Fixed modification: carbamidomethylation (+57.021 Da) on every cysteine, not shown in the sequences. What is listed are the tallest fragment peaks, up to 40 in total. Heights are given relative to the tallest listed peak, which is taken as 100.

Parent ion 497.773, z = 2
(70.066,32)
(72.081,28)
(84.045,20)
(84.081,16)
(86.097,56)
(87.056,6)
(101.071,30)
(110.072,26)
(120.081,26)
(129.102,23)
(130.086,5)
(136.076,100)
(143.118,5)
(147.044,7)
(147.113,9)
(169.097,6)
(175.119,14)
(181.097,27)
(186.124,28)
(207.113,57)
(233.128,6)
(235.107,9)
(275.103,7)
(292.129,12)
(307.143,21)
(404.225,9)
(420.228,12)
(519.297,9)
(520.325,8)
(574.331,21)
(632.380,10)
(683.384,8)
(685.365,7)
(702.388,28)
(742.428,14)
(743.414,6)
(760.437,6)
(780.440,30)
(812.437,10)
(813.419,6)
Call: SFQLVICK
Confidence in the match: 0.99
Runners-up: none
Molecular formula: C45H75N11O12S | Calculated monoisotopic mass: 993.5317 Da | Matched intensity: 45% | Bonds covered: 6 of 7 | Order not fixed by the main ion series: S1-F2
Annotated peaks:
72.081: Imm-V
84.045: Imm-Q-NH3
84.081: Imm-K-NH3
86.097: Imm-L/I
101.071: Imm-Q
120.081: Imm-F
129.102: y1-H2O
130.086: y1-NH3
147.113: y1
207.113: a2
235.107: b2
307.143: y2
420.228: y3
519.297: y4
632.380: y5
743.414: y6-NH3
760.437: y6

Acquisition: Organism: Nematostella vectensis. Proteins were digested with trypsin. Which instrument? Q Exactive. Fragment peaks have been charge-reduced to 1+ wherever their charge could be determined.